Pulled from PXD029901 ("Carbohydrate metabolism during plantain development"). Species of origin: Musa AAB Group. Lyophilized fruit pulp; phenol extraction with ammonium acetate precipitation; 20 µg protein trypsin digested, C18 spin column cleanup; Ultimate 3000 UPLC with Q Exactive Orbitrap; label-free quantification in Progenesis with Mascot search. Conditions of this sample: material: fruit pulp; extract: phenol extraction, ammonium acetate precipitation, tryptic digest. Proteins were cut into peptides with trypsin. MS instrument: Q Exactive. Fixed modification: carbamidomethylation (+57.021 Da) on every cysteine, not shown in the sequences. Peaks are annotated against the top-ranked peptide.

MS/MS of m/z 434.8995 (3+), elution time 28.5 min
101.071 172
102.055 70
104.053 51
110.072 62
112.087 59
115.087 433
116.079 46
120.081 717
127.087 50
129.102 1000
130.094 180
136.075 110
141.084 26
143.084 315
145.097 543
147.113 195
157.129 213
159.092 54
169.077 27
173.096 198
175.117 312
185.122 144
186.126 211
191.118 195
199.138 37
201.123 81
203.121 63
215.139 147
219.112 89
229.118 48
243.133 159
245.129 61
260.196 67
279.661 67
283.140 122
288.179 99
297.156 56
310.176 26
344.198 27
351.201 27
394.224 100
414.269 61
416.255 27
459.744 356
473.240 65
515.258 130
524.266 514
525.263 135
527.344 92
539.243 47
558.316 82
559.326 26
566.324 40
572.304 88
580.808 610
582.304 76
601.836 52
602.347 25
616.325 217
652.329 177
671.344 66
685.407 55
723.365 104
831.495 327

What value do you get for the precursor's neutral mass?
M = (m/z − 1.00728) × 3 = 1301.677 Da.

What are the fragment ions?
* 175.117 = y1 +R
* 559.326 = y4 +EVR
* 394.224 = y6^2 +VE
* 459.744 = y7^2 +M
* 524.266 = y8^2 +E
* 580.808 = y9^2 +L
* 616.325 = y10^2 +A
* 143.084 = b2 +AA
* 671.344 = y5-17
* 515.258 = y8-18^2
* 115.087 = a2
* 473.240 = internal LEMV
* 102.055 = Imm-E
* 104.053 = Imm-M
* 112.087 = Imm-R-17

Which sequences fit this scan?
AALEMVEEVRR
Conf.: almost certain, 99%

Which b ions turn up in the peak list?
b2.

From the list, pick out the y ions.
y1, y4, y6, y7, y8, y9 and y10.